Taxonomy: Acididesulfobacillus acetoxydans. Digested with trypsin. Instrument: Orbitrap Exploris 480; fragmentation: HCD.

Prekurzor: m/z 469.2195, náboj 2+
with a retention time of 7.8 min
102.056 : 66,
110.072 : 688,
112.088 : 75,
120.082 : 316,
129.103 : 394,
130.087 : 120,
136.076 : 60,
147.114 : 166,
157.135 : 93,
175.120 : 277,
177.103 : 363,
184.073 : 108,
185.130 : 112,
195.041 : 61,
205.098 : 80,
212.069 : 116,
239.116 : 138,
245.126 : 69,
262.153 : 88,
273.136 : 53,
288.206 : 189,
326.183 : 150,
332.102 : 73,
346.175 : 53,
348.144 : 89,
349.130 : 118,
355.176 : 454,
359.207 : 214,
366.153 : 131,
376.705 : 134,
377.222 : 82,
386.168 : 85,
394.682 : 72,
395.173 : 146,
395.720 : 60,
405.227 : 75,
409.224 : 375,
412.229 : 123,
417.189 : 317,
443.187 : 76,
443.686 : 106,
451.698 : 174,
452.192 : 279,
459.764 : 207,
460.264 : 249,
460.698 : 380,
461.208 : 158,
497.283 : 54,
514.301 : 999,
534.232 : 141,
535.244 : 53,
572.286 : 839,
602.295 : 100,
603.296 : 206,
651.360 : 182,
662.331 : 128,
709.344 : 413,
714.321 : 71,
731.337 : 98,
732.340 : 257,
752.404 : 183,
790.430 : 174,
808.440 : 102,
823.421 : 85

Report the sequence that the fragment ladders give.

The neutral mass is 936.424 Da for the 2+ precursor at m/z 469.2195.

Starting from water plus a proton (19.018), the y series reads from the C-terminus:
y1 175.120: +156.102 = R
y2 262.153: +87.033 = S
y3 409.224: +147.071 = F
y4 572.286: +163.062 = Y
y5 709.344: +137.058 = H
Step from the last y ion to MH+: 228.09 = a gap consistent with M + P, or N + N

What the steps support is <228.09>HYFSR; they leave the rest open.

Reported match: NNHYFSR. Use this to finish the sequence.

Gap 228.09 -> NN (228.086)
Total: 936.420 Da calculated, 936.424 Da from the precursor.

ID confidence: confident
Peak annotations: y4 572.286; imm H 110.072; y5++ 355.176; y5 709.344; y3 409.224; imm F 120.082; y1 175.120; b3 366.153; b3-NH3 349.130; b2-NH3 212.069; b3-H2O 348.144; y2 262.153; imm R-NH3 112.088; y2-NH3 245.126; imm Y 136.076; y5-H2O++ 346.175